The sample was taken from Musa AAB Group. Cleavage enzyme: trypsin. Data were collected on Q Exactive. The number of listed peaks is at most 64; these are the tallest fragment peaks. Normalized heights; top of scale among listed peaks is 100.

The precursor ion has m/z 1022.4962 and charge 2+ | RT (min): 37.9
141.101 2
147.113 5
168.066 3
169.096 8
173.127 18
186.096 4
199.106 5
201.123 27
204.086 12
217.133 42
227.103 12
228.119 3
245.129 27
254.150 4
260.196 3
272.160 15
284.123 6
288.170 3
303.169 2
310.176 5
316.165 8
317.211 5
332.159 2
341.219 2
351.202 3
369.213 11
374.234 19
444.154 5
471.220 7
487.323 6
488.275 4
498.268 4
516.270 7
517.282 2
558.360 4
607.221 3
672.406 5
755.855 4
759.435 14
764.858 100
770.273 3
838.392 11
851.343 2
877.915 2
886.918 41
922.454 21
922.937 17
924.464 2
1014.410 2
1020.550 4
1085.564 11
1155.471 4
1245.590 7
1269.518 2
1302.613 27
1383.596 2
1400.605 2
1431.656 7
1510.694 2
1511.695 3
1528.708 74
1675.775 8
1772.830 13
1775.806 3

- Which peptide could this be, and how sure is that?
  - SLAPFPEGC[Carbamidomethyl]YYSNALGGLK (99%)

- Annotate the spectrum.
  141.10 (int AP-CO), 147.11 (y1), 169.10 (int AP), 173.13 (a2), 199.11 (int PE-CO), 201.12 (b2), 217.13 (int PF-CO), 227.10 (int PE), 245.13 (int PF), 254.15 (b3-H2O), 260.20 (y2), 272.16 (b3), 284.12 (int PEG), 316.17 (int APF), 341.22 (a4), 351.20 (b4-H2O), 369.21 (b4), 444.15 (int PEGC[Carbamidomethyl]), 471.22 (int PFPE), 487.32 (y5), 498.27 (b5-H2O), 558.36 (y6), 607.22 (int PEGC[Carbamidomethyl]Y), 672.41 (y7), 755.86 (y14-H2O++), 759.44 (y8), 764.86 (y14++), 838.39 (y15++), 877.92 (y16-H2O++), 886.92 (y16++), 1085.56 (y10), 1245.59 (y11), 1302.61 (y12), 1431.66 (y13), 1510.69 (y14-H2O), 1511.70 (y14-H2O isotope), 1528.71 (y14), 1675.78 (y15), 1772.83 (y16)

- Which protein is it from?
  (wild Malaysian banana) hypothetical protein (GSMUA_341950.1, A0A8D6ZJI3, Musa acuminata), residues 210 to 228 (other genes whose proteins hold it: 1).